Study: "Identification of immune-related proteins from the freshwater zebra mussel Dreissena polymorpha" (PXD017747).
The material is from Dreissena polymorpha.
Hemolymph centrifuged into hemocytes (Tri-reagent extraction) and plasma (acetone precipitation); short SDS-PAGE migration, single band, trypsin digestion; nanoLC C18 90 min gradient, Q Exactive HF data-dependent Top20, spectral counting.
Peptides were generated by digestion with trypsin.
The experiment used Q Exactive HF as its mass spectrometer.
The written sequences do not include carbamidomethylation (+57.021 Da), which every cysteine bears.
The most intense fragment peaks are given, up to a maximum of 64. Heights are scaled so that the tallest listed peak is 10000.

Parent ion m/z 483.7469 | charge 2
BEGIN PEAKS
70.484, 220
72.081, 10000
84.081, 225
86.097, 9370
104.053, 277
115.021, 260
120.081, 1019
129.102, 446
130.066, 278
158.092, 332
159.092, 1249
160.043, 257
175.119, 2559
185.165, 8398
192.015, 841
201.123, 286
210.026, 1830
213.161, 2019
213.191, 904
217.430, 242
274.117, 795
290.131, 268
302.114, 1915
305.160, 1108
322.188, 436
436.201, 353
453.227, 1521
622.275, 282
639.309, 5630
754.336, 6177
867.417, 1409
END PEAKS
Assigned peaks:
m/z 175.119: y1 +R
m/z 322.188: y2 +F
m/z 453.227: y3 +M
m/z 639.309: y4 +W
m/z 754.336: y5 +D
m/z 867.417: y6 +L
m/z 213.161: b2 +VL
m/z 158.092: y1-NH3
m/z 305.160: y2-NH3
m/z 436.201: y3-NH3
m/z 622.275: y4-NH3
m/z 185.165: a2
m/z 274.117: int. DW-CO
m/z 302.114: int. DW
m/z 72.081: V immonium
m/z 86.097: L/I immonium
m/z 104.053: M immonium
m/z 120.081: F immonium
m/z 159.092: W immonium
Assignment: VLDWMFR
Confidence: 99%
Mods: none
Chemical formula: C46H67N11O10S
Monoisotopic mass: 965.4793 Da
Matched intensity: 90%
Backbone bonds with an ion: 6 of 6
Measured neutral mass: 965.479 Da
Residues the ladder does not order: none